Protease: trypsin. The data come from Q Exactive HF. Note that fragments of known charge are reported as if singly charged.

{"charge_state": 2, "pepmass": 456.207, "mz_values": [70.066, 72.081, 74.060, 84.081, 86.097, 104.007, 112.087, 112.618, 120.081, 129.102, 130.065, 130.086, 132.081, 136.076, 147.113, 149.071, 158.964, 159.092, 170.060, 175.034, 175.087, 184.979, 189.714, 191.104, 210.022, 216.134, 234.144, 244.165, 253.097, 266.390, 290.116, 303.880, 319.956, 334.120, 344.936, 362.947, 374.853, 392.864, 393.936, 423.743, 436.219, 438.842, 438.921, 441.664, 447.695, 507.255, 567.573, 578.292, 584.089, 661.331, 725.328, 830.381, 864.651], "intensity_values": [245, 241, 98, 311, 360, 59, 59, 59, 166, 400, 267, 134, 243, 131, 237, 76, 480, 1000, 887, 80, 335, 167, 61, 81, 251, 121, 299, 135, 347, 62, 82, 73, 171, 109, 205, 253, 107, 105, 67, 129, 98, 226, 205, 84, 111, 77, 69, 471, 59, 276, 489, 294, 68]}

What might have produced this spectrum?
  WM(ox)AAW(ox)SK [0.90]

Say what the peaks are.
immonium K-NH3 84.081 | y(1)-H2O 129.102 | y(1)-NH3 130.086 | y(1) 147.113 | immonium W 159.092 | y(2)-H2O 216.134 | y(2) 234.144 | int. M(ox)AA 290.116 | b(2) 334.120 | y(3) 436.219 | prec-NH3++ 447.695 | y(4) 507.255 | y(5) 578.292 | y(6)-CH4SO 661.331 | y(6) 725.328

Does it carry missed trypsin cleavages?
Missed cleavages: none.